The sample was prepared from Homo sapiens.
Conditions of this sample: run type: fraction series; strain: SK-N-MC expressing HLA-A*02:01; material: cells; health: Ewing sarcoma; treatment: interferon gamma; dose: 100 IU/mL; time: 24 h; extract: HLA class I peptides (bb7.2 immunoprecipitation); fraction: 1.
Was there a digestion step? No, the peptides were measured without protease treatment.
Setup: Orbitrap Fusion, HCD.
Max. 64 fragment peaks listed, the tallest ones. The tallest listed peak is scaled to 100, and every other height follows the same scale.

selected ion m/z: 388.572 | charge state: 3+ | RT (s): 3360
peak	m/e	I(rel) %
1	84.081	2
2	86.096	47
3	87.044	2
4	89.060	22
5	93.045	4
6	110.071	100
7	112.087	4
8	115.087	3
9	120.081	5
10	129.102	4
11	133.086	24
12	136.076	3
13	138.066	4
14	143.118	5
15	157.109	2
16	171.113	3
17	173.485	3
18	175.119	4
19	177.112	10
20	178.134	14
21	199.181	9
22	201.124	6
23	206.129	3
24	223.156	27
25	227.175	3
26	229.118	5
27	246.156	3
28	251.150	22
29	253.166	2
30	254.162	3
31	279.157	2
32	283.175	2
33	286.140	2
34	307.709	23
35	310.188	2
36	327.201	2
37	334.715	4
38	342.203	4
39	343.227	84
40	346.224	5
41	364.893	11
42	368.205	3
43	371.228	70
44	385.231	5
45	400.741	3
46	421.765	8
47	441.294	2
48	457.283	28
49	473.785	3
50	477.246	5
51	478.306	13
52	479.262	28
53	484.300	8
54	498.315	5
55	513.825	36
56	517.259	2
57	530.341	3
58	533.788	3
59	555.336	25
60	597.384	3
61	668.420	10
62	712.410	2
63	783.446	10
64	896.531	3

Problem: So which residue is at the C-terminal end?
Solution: Alanine, i.e. A.

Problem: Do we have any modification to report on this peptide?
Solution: No, none.

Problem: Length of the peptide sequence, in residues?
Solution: The peptide has 10 residues.

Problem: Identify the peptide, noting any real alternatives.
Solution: HLLDLGLRRA
How sure: 99%

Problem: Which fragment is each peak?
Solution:
86.096 → L/I immonium
110.071 → H immonium
112.087 → R-NH3 immonium
143.118 → internal LG-CO
171.113 → internal LG
199.181 → internal LL-CO
201.124 → internal LD-CO
223.156 → a2
227.175 → internal LL
229.118 → internal LD
246.156 → y2
251.150 → b2
286.140 → internal DLG
334.715 → y6-NH3^2
342.203 → internal LLD
343.227 → y6^2
346.224 → b3-H2O
385.231 → y3-NH3
400.741 → y7^2
457.283 → y8^2
479.262 → b4
498.315 → y4-NH3
513.825 → y9^2
555.336 → y5-NH3
668.420 → y6-NH3
783.446 → y7-NH3
896.531 → y8-NH3

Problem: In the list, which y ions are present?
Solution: y2, y6, y7, y8 and y9.

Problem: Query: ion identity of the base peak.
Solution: m/z 110.071: H immonium, the immonium ion of histidine.